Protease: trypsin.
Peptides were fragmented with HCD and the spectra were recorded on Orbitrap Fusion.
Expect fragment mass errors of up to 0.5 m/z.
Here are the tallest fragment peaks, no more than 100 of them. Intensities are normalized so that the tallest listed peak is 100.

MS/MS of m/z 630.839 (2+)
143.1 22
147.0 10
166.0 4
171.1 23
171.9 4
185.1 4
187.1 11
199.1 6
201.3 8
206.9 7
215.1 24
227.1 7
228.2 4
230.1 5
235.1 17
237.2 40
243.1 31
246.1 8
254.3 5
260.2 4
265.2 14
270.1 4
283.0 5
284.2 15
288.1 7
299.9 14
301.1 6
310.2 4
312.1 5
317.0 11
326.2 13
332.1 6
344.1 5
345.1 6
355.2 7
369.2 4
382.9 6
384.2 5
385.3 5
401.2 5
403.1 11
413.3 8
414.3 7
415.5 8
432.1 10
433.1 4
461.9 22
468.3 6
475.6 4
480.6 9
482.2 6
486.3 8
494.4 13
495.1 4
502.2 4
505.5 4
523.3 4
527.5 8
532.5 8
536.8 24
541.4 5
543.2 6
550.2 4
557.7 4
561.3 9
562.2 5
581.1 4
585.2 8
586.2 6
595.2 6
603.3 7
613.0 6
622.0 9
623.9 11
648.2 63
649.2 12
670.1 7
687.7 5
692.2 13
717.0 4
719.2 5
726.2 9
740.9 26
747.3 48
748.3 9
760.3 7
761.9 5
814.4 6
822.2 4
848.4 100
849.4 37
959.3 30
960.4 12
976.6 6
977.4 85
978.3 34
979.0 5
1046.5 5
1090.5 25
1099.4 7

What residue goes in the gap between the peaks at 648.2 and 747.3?
The gap equals 99.1 and corresponds to valine (V), which has a residue mass of 99.1.

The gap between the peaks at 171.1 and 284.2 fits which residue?
The residue matching the gap of 113.1 is leucine or isoleucine (L/I), residue mass 113.1.

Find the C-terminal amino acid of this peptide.
Lysine [K].

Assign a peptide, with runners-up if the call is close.
GLIETVSEDAVK - very high

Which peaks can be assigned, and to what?
ion	m/z
y1 +K	147.0
y2 +V	246.1
y3 +A	317.0
y4 +D	432.1
y5 +E	561.3
y6 +S	648.2
y7 +V	747.3
y8 +T	848.4
y9 +E	977.4
y10 +I	1090.5
b2 +GL	171.1
b3 +I	284.2
b4 +E	413.3
y5-H2O	543.2
y10-H2O++	536.8
b6-H2O	595.2
a2	143.1
a5	486.3
parent-H2O++	622.0
y5 isotope	562.2
y6 isotope	649.2
y7 isotope	748.3
y8 isotope	849.4
y9 isotope	978.3

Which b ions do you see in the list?
b2, b3 and b4.